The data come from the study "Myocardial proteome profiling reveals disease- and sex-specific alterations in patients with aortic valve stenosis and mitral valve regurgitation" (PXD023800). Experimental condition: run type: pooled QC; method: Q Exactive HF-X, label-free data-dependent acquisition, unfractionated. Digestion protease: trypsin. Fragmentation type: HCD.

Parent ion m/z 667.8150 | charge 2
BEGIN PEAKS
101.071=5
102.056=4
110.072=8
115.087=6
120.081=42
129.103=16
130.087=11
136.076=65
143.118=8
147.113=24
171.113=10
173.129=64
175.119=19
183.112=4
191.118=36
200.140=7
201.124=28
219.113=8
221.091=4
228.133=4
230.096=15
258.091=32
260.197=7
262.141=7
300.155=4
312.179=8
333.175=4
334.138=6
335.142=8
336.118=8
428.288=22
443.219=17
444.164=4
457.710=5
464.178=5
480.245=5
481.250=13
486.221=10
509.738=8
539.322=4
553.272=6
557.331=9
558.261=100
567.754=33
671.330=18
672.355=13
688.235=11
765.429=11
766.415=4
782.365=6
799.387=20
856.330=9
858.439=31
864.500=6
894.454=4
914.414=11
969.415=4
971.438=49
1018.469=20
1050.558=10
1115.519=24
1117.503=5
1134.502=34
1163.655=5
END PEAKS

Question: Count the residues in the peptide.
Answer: Residues: 11.

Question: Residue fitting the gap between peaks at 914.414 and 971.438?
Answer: The residue matching the gap of 57.024 is glycine (G), residue mass 57.021.

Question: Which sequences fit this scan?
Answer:
  SLYGDQIDMHR (almost certain, 99%)

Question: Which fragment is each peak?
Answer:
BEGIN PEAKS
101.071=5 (imm. Q)
102.056=4 (unassigned)
110.072=8 (imm. H)
115.087=6 (unassigned)
120.081=42 (unassigned)
129.103=16 (unassigned)
130.087=11 (unassigned)
136.076=65 (imm. Y)
143.118=8 (unassigned)
147.113=24 (unassigned)
171.113=10 (unassigned)
173.129=64 (a(2))
175.119=19 (y(1))
183.112=4 (b(2)-H2O)
191.118=36 (unassigned)
200.140=7 (unassigned)
201.124=28 (b(2))
219.113=8 (unassigned)
221.091=4 (unassigned)
228.133=4 (unassigned)
230.096=15 (unassigned)
258.091=32 (unassigned)
260.197=7 (unassigned)
262.141=7 (unassigned)
300.155=4 (unassigned)
312.179=8 (y(2))
333.175=4 (unassigned)
334.138=6 (unassigned)
335.142=8 (unassigned)
336.118=8 (YGD internal)
428.288=22 (unassigned)
443.219=17 (y(3))
444.164=4 (unassigned)
457.710=5 (y(7)^2)
464.178=5 (YGDQ internal)
480.245=5 (unassigned)
481.250=13 (unassigned)
486.221=10 (y(8)^2)
509.738=8 (unassigned)
539.322=4 (unassigned)
553.272=6 (unassigned)
557.331=9 (unassigned)
558.261=100 (unassigned)
567.754=33 (y(9)^2)
671.330=18 (y(5))
672.355=13 (unassigned)
688.235=11 (unassigned)
765.429=11 (unassigned)
766.415=4 (unassigned)
782.365=6 (y(6)-NH3)
799.387=20 (y(6))
856.330=9 (unassigned)
858.439=31 (unassigned)
864.500=6 (unassigned)
894.454=4 (unassigned)
914.414=11 (y(7))
969.415=4 (unassigned)
971.438=49 (y(8))
1018.469=20 (unassigned)
1050.558=10 (unassigned)
1115.519=24 (unassigned)
1117.503=5 (unassigned)
1134.502=34 (y(9))
1163.655=5 (unassigned)
END PEAKS

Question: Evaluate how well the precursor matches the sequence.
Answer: A theoretical m/z of 667.8115 puts the error at +5.2 ppm.

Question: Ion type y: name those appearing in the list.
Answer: y1, y2, y3, y5, y6, y7, y8 and y9.

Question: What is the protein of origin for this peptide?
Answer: Isochorismatase domain-containing protein 1 (ISOC1, Q96CN7), residues 56 to 66.